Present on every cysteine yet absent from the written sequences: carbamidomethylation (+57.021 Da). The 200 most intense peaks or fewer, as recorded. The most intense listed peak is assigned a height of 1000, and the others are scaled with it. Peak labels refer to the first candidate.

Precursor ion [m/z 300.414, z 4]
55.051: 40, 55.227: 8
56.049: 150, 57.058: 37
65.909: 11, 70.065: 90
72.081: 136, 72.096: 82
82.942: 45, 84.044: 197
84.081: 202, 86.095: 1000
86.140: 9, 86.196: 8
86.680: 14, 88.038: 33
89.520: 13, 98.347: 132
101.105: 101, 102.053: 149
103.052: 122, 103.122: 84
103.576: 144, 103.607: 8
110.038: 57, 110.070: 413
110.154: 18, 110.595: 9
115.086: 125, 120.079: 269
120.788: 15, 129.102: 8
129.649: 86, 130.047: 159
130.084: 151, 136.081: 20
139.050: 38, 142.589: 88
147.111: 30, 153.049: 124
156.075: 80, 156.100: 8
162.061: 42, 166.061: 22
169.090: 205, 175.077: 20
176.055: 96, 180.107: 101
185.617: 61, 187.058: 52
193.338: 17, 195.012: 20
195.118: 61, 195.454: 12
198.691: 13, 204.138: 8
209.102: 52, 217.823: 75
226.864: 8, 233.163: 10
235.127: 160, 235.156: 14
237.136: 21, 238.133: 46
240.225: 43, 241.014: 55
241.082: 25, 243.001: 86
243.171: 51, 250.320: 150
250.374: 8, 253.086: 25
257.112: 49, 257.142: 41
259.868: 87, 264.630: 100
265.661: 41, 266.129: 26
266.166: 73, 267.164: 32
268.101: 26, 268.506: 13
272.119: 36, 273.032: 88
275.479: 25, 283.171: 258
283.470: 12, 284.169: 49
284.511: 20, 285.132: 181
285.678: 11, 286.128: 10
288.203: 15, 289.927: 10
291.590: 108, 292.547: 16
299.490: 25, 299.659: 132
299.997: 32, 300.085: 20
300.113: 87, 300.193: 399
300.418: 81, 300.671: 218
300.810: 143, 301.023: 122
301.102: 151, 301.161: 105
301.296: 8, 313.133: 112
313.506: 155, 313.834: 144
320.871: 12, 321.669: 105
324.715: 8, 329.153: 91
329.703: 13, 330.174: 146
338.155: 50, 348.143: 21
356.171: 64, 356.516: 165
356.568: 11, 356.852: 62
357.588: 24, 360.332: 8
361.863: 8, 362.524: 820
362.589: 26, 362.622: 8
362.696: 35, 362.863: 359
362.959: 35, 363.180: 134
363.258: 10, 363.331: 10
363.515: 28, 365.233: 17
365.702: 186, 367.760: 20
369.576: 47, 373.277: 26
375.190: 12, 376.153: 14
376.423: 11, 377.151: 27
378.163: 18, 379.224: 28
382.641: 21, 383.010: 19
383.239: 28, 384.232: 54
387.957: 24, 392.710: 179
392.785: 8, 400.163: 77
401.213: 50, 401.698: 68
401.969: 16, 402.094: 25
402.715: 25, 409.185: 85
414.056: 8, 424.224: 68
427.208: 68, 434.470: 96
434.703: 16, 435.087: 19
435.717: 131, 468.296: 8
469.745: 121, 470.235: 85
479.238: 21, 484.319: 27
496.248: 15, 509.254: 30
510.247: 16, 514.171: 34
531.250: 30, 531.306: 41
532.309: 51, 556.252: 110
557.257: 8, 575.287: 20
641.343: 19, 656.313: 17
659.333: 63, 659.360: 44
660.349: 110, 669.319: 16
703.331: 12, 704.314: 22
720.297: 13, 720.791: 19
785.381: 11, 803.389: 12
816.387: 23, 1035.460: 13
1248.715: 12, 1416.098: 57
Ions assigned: 72.081 is immonium V, 84.044 is immonium E-H2O, 84.081 is immonium K-NH3, 86.095 is immonium L/I, 102.053 is immonium E, 110.070 is immonium H, 120.079 is immonium F, 129.102 is y1-H2O, 130.084 is y1-NH3, 142.589 is y2++, 147.111 is y1, 233.163 is a2, 235.127 is b4++, 257.142 is y4-NH3++, 265.661 is y4++, 284.169 is y2, 313.506 is y8+++, 321.669 is y5-NH3++, 330.174 is y5++, 356.171 is int(FHA), 362.524 is y9+++, 365.702 is y6++, 383.239 is y3, 392.710 is y7-NH3++, 401.213 is y7++, 427.208 is int(FHAA), 469.745 is y8++, 641.343 is y5-H2O, 659.360 is y5, 816.387 is b7
Potential peptides: {"LFHAAEFVHK": "almost certain, 99%"}
Mods: none
Molecular formula: C58H83N15O13
Share of listed intensity explained: 35%
Bonds covered: 9 of 9
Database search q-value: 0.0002
Protein: C2H2-type domain-containing protein (L484_022506, W9QUS4)
Residues: 521-530
Precursor neutral mass: 1197.627 Da
Order taken from the database: none

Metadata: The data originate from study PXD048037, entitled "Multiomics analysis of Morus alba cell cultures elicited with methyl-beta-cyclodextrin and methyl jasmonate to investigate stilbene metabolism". The sample is from Morus alba. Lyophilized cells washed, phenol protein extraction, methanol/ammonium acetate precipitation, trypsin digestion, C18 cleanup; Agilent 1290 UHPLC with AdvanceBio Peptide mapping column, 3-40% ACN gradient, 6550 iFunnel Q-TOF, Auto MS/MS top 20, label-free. Recorded for this sample: material: suspension culture cells; extract: total protein, phenol extraction, tryptic digest. The peptides result from digestion with trypsin. The instrument in this experiment was 6550 iFunnel Q-TOF LC/MS; ions were fragmented by CID.